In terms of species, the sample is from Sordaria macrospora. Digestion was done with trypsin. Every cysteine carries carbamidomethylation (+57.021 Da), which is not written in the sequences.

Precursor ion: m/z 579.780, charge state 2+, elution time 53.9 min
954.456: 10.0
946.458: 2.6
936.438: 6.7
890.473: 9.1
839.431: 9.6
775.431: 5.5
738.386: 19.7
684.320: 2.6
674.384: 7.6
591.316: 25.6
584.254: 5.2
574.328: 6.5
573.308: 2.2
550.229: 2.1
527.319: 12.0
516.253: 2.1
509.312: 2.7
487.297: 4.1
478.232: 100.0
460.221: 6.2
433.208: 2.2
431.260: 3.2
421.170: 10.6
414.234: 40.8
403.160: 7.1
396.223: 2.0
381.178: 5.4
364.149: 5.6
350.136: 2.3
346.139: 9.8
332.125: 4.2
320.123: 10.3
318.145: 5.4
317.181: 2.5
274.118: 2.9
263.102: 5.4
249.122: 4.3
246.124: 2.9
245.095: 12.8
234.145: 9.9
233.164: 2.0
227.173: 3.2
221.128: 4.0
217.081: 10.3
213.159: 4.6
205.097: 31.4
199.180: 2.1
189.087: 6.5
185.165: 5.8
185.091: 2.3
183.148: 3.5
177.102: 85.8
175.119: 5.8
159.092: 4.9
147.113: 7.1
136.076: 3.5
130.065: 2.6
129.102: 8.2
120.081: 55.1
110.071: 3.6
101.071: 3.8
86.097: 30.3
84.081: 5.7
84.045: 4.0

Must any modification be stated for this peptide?
Yes, it is modified: oxidation on M8.

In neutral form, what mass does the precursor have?
Result 1157.545 Da; calc: (m/z − 1.00728) × 2.

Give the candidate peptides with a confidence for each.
{"GFDTFLPM[Oxidation]SK": "99%"}

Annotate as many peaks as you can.
y(1) at 147.113 | y(2) at 234.145 | y(3) at 381.178 | y(4) at 478.232 | y(5) at 591.316 | y(6) at 738.386 | y(7) at 839.431 | y(8) at 954.456 | b(2) at 205.097 | b(3) at 320.123 | b(4) at 421.170 | y(1)-H2O at 129.102 | y(3)-CH4SO at 317.181 | y(3)-NH3 at 364.149 | y(4)-CH4SO at 414.234 | y(4)-H2O at 460.221 | y(5)-CH4SO at 527.319 | y(5)-H2O at 573.308 | y(6)-CH4SO at 674.384 | y(7)-CH4SO at 775.431 | y(8)-H2O at 936.438 | b(4)-H2O at 403.160 | b(5)-H2O at 550.229 | a(2) at 177.102 | int DT-CO at 189.087 | int DT at 217.081 | int TF-CO at 221.128 | int PM[Oxidation] at 245.095 | int TF at 249.122 | int FD at 263.102 | int PM[Oxidation]S at 332.125 | immonium K-NH3 at 84.081 | immonium L/I at 86.097 | immonium F at 120.081

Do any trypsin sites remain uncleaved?
Missed cleavages: none.

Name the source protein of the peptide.
Fumarylacetoacetase-like C-terminal domain-containing protein (SMACR_02997, A0A8S8ZZJ4), residues 128 to 137.

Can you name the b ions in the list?
b2, b3 and b4.